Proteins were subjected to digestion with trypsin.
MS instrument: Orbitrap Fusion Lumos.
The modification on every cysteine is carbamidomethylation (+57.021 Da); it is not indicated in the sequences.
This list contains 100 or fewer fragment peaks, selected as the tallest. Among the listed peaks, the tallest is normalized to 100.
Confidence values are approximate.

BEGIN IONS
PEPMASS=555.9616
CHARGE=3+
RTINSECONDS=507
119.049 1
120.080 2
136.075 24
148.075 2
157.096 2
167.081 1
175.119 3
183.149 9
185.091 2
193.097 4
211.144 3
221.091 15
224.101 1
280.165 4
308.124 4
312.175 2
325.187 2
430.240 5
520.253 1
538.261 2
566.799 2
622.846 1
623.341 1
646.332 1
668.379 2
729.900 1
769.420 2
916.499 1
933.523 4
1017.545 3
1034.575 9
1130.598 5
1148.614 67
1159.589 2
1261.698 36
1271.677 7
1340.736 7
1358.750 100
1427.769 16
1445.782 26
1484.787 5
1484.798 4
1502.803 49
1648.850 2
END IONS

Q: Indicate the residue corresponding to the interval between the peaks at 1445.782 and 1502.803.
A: The spacing of 57.021 matches glycine (G), whose residue mass is 57.021.

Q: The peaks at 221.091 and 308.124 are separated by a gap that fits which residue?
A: The spacing comes out at 87.033. That corresponds to serine (S), residue mass 87.032.

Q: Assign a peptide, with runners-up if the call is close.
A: YGSPINTFTVRPGTR
Confidence in the match: 99%

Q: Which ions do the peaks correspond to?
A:
1358.750	y(12)
1148.614	y(10)
1502.803	y(14)
1261.698	y(11)
1445.782	y(13)
136.075	immonium Y
1427.769	y(13)-H2O
221.091	b(2)
183.149	internal-PI-CO
1034.575	y(9)
1340.736	y(12)-H2O
430.240	y(4)
1130.598	y(10)-H2O
1484.798	y(14)-H2O
308.124	b(3)
193.097	a(2)
933.523	y(8)
175.119	y(1)
211.144	internal-PI
1017.545	y(9)-NH3
157.096	internal-SP-CO
120.080	immonium F
325.187	internal-PIN
185.091	internal-SP
668.379	y(6)-NH3
916.499	y(8)-NH3
623.341	y(11)-NH3(2+)+i
622.846	y(11)-NH3(2+)
167.081	internal-SP-H2O

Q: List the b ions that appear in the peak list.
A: b2 and b3.

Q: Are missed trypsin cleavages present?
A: It has none.